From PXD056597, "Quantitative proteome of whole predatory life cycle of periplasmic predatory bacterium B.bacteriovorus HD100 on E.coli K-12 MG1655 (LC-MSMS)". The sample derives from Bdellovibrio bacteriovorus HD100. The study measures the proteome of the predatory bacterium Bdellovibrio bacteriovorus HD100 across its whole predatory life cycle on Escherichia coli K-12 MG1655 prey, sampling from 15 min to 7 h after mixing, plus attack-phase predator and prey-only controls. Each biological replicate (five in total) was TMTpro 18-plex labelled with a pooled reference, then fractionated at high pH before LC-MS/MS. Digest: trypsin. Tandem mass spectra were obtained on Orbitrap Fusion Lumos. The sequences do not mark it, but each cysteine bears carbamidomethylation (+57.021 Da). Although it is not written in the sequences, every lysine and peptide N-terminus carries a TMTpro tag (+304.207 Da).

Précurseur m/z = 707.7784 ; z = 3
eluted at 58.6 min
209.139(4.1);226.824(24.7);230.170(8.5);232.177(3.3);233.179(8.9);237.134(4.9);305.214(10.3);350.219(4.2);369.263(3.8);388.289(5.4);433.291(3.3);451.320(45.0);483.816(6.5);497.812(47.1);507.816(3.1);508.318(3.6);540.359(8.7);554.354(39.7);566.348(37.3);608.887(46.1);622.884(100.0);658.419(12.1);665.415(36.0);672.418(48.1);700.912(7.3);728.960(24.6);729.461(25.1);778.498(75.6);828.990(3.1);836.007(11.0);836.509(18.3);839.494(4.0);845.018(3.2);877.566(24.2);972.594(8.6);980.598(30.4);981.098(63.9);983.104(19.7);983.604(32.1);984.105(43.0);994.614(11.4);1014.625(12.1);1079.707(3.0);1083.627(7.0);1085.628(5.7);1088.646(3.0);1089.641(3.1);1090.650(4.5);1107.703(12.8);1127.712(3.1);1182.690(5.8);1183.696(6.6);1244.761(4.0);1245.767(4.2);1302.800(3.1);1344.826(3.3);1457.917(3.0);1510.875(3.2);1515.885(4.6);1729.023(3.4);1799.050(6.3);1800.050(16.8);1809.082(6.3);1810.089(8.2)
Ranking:
- KQEIHVLVDK (0.65)
- KQEIHVIVDK (0.35)
Observed mass: 2120.313 Da
Fragment annotation for the first candidate:
209.14 HV-CO internal
237.13 HV internal
305.21 cleaved tag
350.22 IHV internal
369.26 b_1++
433.29 b_2++
451.32 y_1+
497.81 b_3++
507.82 y_6++
508.32 y_6++ M+1
554.35 b_4++
566.35 y_2+
622.88 b_5++
665.42 y_3+
672.42 b_6++
728.96 b_7++
729.46 b_7++ M+1
778.50 y_4+
836.01 b_9++
836.51 b_9++ M+1
877.57 y_5+
994.61 b_3+
1014.63 y_6+
1079.71 a_4+
1107.70 b_4+
1127.71 y_7+
1244.76 b_5+
1245.77 b_5+ M+1